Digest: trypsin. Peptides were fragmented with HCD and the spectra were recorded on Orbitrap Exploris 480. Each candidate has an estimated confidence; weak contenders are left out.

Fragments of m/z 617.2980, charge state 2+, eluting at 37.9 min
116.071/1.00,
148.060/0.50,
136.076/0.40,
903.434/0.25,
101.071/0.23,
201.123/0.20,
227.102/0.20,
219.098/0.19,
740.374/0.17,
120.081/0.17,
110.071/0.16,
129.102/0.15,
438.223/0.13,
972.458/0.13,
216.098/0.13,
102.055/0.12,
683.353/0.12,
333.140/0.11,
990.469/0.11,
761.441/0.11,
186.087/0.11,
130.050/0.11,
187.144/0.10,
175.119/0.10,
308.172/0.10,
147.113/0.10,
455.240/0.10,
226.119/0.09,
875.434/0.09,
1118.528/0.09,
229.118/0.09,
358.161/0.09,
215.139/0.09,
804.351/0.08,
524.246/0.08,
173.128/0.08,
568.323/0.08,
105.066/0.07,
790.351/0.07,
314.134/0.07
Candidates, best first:
1) IGHFLDGYSQP - very strong, 99%
Formula: C57H80N14O17; Share of listed intensity explained: 61%; Bond coverage: 8 of 10; Precursor neutral mass: 1232.581 Da
Ions assigned:
116.071/1.00 <y1>,
148.060/0.50 <unassigned>,
136.076/0.40 <Y immonium>,
903.434/0.25 <b8>,
101.071/0.23 <Q immonium>,
201.123/0.20 <internal LD-28>,
227.102/0.20 <y2-17>,
219.098/0.19 <unassigned>,
740.374/0.17 <b7>,
120.081/0.17 <F immonium>,
110.071/0.16 <H immonium>,
129.102/0.15 <unassigned>,
438.223/0.13 <unassigned>,
972.458/0.13 <b9-18>,
216.098/0.13 <internal SQ>,
102.055/0.12 <unassigned>,
683.353/0.12 <b6>,
333.140/0.11 <unassigned>,
990.469/0.11 <b9>,
761.441/0.11 <unassigned>,
186.087/0.11 <unassigned>,
130.050/0.11 <unassigned>,
187.144/0.10 <unassigned>,
175.119/0.10 <unassigned>,
308.172/0.10 <b3>,
147.113/0.10 <unassigned>,
455.240/0.10 <b4>,
226.119/0.09 <y2-18>,
875.434/0.09 <unassigned>,
1118.528/0.09 <b10>,
229.118/0.09 <internal LD>,
358.161/0.09 <unassigned>,
215.139/0.09 <unassigned>,
804.351/0.08 <unassigned>,
524.246/0.08 <unassigned>,
173.128/0.08 <unassigned>,
568.323/0.08 <b5>,
105.066/0.07 <unassigned>,
790.351/0.07 <unassigned>,
314.134/0.07 <y3-17>